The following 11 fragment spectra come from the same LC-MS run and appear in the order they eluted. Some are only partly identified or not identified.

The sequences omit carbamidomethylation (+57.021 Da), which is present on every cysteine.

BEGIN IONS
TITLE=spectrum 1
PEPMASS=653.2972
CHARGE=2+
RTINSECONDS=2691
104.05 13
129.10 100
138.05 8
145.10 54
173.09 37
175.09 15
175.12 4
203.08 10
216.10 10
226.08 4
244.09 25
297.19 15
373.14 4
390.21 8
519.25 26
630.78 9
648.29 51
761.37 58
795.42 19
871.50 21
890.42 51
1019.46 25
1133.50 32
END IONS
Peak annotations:
| m/z | ion |
|---|---|
| 175.12 | y1 +R |
| 390.21 | y3 +QS |
| 519.25 | y4 +E |
| 648.29 | y5 +E |
| 761.37 | y6 +L |
| 890.42 | y7 +E |
| 1019.46 | y8 +E |
| 1133.50 | y9 +N |
| 173.09 | b2 +TA |
| 145.10 | a2 |
| 216.10 | int. QS |
| 226.08 | int. NE-H2O |
| 244.09 | int. NE |
| 373.14 | int. NEE |
Call: TANEELEEQSR
Confidence in the match: 0.99
Modified residues: none; Calculated mass: 1304.5844 Da; Species: Pseudomonas putida; Order taken from the database: T1-A2, Q9-S10

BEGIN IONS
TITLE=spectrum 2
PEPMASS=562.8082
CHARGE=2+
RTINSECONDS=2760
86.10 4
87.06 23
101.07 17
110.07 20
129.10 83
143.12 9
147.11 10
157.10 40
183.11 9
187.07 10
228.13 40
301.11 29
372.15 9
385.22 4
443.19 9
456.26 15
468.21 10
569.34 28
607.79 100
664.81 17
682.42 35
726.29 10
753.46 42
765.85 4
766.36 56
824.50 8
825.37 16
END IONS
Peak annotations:
| m/z | ion |
|---|---|
| 147.11 | y1 +K |
| 385.22 | y3 +HT |
| 456.26 | y4 +A |
| 569.34 | y5 +I |
| 682.42 | y6 +I |
| 753.46 | y7 +A |
| 824.50 | y8 +A |
| 187.07 | b2 +AD |
| 301.11 | b3 +N |
| 372.15 | b4 +A |
| 443.19 | b5 +A |
| 129.10 | y1-H2O |
| 86.10 | imm(L/I) |
| 87.06 | imm(N) |
| 110.07 | imm(H) |
Call: ADNAAIIAHTK
Confidence in the match: 0.99
Modified residues: none; Calculated mass: 1123.5986 Da; Species: Pseudomonas putida; Order taken from the database: A1-D2, H9-T10

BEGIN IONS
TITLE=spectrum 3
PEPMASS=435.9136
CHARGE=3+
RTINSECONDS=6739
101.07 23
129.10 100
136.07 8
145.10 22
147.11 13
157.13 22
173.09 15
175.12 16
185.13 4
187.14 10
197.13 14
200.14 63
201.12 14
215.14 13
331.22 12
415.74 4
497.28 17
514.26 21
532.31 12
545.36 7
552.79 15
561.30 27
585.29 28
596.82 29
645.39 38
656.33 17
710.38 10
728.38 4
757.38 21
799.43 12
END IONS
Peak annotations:
| m/z | ion |
|---|---|
| 175.12 | y1 +R |
| 331.22 | y2 +R |
| 415.74 | y7²⁺ |
| 497.28 | y8²⁺ +Y |
| 561.30 | y9²⁺ +Q |
| 596.82 | y10²⁺ +A |
| 185.13 | b2 +LA |
| 552.79 | y9-NH3²⁺ |
| 157.13 | a2 |
| 101.07 | imm(Q) |
| 136.07 | imm(Y) |
Call: LAQYSALLDRR
Confidence in the match: 0.99
Modified residues: none; Calculated mass: 1304.7201 Da; Species: Pseudomonas putida; Order taken from the database: S5-D9

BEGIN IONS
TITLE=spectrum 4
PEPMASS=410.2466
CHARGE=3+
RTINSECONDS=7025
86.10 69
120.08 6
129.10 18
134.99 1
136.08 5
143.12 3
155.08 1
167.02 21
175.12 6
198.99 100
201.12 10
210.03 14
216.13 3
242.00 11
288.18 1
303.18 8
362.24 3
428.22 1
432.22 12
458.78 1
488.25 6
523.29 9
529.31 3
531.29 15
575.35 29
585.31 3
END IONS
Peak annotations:
| m/z | ion |
|---|---|
| 362.24 | y3 +SKK |
| 575.35 | y6 +GGV |
| 288.18 | y6²⁺ |
| 458.78 | y9²⁺ +DLL |
| 428.22 | b4 |
| 129.10 | y1-H2O |
| 523.29 | b5-H2O |
| 86.10 | imm(L/I) |
Call: QALDLLGGVSKK
Confidence in the match: 0.45
Runners-up: QAIDLLGGVSKK [0.45]

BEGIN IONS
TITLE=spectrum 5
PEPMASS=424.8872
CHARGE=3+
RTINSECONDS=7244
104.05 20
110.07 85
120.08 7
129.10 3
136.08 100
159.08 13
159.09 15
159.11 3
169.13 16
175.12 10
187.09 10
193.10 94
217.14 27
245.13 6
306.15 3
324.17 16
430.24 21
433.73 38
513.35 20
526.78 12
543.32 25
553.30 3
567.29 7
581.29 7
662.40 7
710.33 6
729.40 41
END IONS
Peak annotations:
| m/z | ion |
|---|---|
| 175.12 | y1 +R |
| 430.24 | y4 +GTP |
| 543.32 | y5 +L |
| 729.40 | y6 +W |
| 433.73 | y7²⁺ +H |
| 526.78 | y9²⁺ +SV |
| 193.10 | a2 |
| 159.08 | int. GT |
| 110.07 | imm(H) |
| 136.08 | imm(Y) |
| 159.09 | imm(W) |
Call: GYSVHWLGTPR
Confidence in the match: 0.99
Modified residues: none; Calculated mass: 1271.6411 Da; Species: Pseudomonas putida; Order taken from the database: G1-Y2, S3-V4, G8-P10

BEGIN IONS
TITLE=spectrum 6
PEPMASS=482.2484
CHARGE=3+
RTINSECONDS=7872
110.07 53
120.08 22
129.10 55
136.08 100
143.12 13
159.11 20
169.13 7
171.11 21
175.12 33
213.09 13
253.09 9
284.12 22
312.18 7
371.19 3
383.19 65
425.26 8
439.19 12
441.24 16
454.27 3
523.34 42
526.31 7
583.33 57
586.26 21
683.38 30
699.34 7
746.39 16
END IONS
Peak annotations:
| m/z | ion |
|---|---|
| 175.12 | y1 +R |
| 312.18 | y2 +H |
| 425.26 | y3 +L |
| 526.31 | y4 +T |
| 583.33 | y5 +G |
| 746.39 | y6 +Y |
| 439.19 | b4 |
| 586.26 | b5 +F |
| 699.34 | b6 +L |
| 159.11 | a2 |
| 253.09 | int. HD |
| 110.07 | imm(H) |
| 120.08 | imm(F) |
| 136.08 | imm(Y) |
Call: SVHDFLYGTLHR
Confidence in the match: 0.99
Modified residues: none; Calculated mass: 1443.7259 Da; Species: Pseudomonas putida; Order taken from the database: S1-D4

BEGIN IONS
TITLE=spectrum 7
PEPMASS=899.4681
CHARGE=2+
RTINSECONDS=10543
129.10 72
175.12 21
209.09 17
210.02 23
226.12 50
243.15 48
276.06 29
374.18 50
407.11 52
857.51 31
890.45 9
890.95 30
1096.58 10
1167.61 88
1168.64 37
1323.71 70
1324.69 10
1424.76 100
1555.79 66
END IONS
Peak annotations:
| m/z | ion |
|---|---|
| 175.12 | y1 +R |
| 1096.58 | y8 |
| 1167.61 | y9 +A |
| 1323.71 | y11 +GV |
| 1424.76 | y12 +T |
| 1555.79 | y13 +M |
| 243.15 | b2 +NK |
| 374.18 | b3 +M |
| 226.12 | b2-NH3 |
| 890.45 | precursor-H2O²⁺ |
| 890.95 | precursor-NH3²⁺ |
Call: NKMTGVAEQFQYILR
Confidence in the match: 0.90
Modified residues: none; Calculated mass: 1796.9243 Da; Species: Pseudomonas putida; Order taken from the database: N1-K2, G5-V6, E8-L14

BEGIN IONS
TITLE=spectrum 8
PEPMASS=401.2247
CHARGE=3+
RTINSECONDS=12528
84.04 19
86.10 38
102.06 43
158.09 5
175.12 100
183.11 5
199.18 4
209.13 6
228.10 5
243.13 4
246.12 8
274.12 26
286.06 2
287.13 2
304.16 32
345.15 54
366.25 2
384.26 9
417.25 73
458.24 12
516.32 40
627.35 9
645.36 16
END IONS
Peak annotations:
| m/z | ion |
|---|---|
| 175.12 | y1 +R |
| 304.16 | y2 +E |
| 417.25 | y3 +L |
| 209.13 | y3²⁺ |
| 516.32 | y4 +V |
| 645.36 | y5 +E |
| 274.12 | b2 +SW |
| 345.15 | b3 +A |
| 458.24 | b4 +L |
| 158.09 | y1-NH3 |
| 287.13 | y2-NH3 |
| 627.35 | y5-H2O |
| 246.12 | a2 |
| 243.13 | int. LE |
| 84.04 | imm(E-H2O) |
| 86.10 | imm(L/I) |
| 102.06 | imm(E) |
Call: SWALVEVLER
Confidence in the match: 0.99
Modified residues: none; Calculated mass: 1200.6503 Da; Species: Pseudomonas putida; Order taken from the database: S1-W2

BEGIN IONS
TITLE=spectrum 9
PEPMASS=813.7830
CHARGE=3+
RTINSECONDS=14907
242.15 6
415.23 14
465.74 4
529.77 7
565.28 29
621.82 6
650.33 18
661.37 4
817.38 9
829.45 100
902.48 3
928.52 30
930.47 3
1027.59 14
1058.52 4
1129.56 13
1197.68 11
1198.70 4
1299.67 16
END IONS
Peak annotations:
| m/z | ion |
|---|---|
| 661.37 | y7 |
| 829.45 | y9 +PA |
| 415.23 | y9²⁺ |
| 928.52 | y10 +V |
| 1027.59 | y11 +V |
| 1197.68 | y13 +GL |
| 817.38 | b9 |
| 930.47 | b10 +L |
| 1058.52 | b11 +Q |
| 1129.56 | b12 +A |
| 1299.67 | b14 +LG |
| 242.15 | int. LQ |
Call: FGLQGGDAALQALGLVVPAAAGSTVR
Confidence in the match: 0.90
Modified residues: none; Calculated mass: 2438.3282 Da; Species: Pseudomonas putida; Order taken from the database: F1-A9, P18-A19, A20-R26

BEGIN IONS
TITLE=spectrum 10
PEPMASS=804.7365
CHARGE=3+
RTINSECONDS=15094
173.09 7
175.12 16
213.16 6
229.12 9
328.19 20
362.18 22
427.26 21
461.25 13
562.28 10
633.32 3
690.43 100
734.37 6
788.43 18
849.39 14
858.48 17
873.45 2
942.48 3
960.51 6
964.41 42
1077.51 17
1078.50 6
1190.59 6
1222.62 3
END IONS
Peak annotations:
| m/z | ion |
|---|---|
| 562.28 | y5 |
| 633.32 | y6 +A |
| 734.37 | y7 +T |
| 849.39 | y8 +D |
| 964.41 | y9 +D |
| 1077.51 | y10 +L |
| 1190.59 | y11 +L |
| 873.45 | b7 |
| 960.51 | b8 +S |
| 1222.62 | b10 +YV |
| 942.48 | b8-H2O |
Call: FLNQWLASYVLLDDTASQEAK
Confidence in the match: 0.90
Modified residues: none; Calculated mass: 2411.2009 Da; Species: Pseudomonas putida; Order taken from the database: F1-A7, Y9-V10, S17-K21

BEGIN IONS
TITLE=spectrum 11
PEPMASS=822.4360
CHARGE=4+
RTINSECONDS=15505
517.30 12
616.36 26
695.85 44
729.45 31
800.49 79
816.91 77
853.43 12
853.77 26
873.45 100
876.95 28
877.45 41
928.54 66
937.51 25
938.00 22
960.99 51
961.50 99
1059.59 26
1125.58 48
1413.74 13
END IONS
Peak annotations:
| m/z | ion |
|---|---|
| 517.30 | y5 |
| 616.36 | y6 +V |
| 729.45 | y7 +L |
| 800.49 | y8 +A |
| 928.54 | y9 +Q |
| 1059.59 | y10 +M |
| 1413.74 | y14 |
| 1125.58 | b10 |
| 695.85 | b12²⁺ +HQ |
| 816.91 | b14²⁺ +LE |
| 873.45 | b15²⁺ +L |
| 937.51 | b16²⁺ +K |
| 853.43 | b23³⁺ |
| 853.77 | b23³⁺ 13C |
Call: CRPEGLEGLLHQLELKPDAAMQALVAEVAK
Confidence in the match: 0.90
Modified residues: only the fixed ones; Calculated mass: 3285.7214 Da; Species: Pseudomonas putida; Order taken from the database: C1-L10, H11-Q12, L13-E14, P17-A20, A26-K30

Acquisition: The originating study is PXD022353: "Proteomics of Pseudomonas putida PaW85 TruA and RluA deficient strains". Sample species: Pseudomonas putida KT2440. Recorded for this sample: strain: PaW85 (KT2440 isogenic); material: whole cells; genotype: rluA deletion; medium: M9 glucose + casamino acids; time: mid-log phase. Cleaved with trypsin. The instrument used was LTQ Orbitrap XL.